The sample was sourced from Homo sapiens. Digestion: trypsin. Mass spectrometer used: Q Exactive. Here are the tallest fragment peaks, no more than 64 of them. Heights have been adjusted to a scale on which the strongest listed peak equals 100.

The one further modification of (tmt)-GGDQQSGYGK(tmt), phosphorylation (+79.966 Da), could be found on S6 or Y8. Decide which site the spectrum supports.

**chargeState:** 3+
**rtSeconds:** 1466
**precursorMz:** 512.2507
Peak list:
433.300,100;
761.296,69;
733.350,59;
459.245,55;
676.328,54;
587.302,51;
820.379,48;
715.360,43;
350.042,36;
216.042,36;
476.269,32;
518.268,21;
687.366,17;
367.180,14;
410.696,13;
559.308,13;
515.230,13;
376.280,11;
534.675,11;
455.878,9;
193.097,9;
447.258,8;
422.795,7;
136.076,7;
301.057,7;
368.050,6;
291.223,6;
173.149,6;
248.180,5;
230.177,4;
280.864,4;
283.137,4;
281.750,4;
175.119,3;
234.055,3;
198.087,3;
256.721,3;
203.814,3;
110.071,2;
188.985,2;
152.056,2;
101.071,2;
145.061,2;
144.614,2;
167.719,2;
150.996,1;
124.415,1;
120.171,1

The modified residue is Y8: (tmt)-GGDQQSGY(ph)GK(tmt). It is Y8, and not S6, that fits y4++ at 367.180, y3 at 676.328 and y4 at 733.350.

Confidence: 99%
Assignments:
- y1, 376.280
- y2, 433.300
- y3, 676.328
- y4, 733.350
- y4++, 367.180
- y5, 820.379
- y5++, 410.696
- b3, 459.245
- b4, 587.302
- b5, 715.360
- a4, 559.308
- a5, 687.366
- SG internal, 145.061
- imm(Q), 101.071
- imm(Y), 136.076
- imm(Y(ph)), 216.042